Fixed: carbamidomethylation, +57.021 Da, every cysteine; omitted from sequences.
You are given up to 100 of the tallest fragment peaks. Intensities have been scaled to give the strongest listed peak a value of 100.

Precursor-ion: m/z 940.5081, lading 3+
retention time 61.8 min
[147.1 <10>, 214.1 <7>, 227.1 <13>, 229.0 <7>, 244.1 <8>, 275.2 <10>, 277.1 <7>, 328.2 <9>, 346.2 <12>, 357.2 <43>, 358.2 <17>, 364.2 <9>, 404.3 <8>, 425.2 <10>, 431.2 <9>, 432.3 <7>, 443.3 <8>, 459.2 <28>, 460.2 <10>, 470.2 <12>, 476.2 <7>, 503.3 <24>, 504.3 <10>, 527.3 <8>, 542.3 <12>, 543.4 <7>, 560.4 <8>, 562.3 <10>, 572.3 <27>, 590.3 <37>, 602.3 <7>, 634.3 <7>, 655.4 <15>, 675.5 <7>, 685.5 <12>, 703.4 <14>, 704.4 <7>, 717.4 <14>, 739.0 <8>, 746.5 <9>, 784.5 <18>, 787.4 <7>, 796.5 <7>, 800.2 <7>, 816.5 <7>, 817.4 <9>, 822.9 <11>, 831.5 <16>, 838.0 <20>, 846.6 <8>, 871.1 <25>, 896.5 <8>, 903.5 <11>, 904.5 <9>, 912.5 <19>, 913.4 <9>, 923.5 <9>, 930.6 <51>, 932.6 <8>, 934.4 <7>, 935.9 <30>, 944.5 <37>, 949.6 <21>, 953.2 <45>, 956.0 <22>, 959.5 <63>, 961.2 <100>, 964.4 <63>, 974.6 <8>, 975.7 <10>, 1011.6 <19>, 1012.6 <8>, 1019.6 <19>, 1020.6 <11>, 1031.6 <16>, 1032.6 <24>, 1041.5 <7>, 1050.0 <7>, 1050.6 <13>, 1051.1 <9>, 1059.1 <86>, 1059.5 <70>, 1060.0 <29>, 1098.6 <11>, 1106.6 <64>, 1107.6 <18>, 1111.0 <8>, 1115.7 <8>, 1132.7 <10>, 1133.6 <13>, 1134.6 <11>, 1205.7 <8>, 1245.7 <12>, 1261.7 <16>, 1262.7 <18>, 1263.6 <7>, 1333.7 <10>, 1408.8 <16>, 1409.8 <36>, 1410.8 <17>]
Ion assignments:
y1 +K: 147.1
y3 +GA: 275.2
y4 +E: 404.3
y5 +V: 503.3
y6 +V: 602.3
y8 +TQ: 831.5
y9 +T: 932.6
y10 +S: 1019.6
y11 +S: 1106.6
y12 +V: 1205.7
y13 +Q: 1333.7
y16 2+ +VIE: 838.0
y20 2+: 1059.1
y21 2+ +I: 1115.7
b2 +EF: 277.1
b3 +S: 364.2
b5 +II: 590.3
b6 +I: 703.4
b17 2+: 944.5
y18-H2O 2+: 953.2
y20-H2O 2+: 1050.0
b3-H2O: 346.2
b4-H2O: 459.2
b5-H2O: 572.3
b6-H2O: 685.5
a6: 675.5
b4-H2O isotope: 460.2
y5 isotope: 504.3
b6 isotope: 704.4
y10 isotope: 1020.6
y11 isotope: 1107.6
Suggested sequence: EFSIIIPPTFVIEQVSSTTQVVEGAK (0.99)
Modified residues: none | Chemical formula: C129H207N29O41 | Theoretical neutral mass: 2818.5004 Da | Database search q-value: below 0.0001 | Protein: Probable cytosol aminopeptidase (pepA, A9A408) | Protein positions: 102-127 | Species: Nitrosopumilus maritimus | Measured neutral mass: 2818.502 Da

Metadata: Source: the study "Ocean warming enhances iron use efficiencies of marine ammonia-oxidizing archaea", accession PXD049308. Organism(s): Nitrosopumilus maritimus SCM1. Sample conditions: strain: SCM1; material: whole cells; medium: trace metal clean medium with 1 mM ammonia. Proteolysis was carried out with trypsin. What were the spectra measured on? Orbitrap Fusion. Fragment tolerance: 0.5 m/z.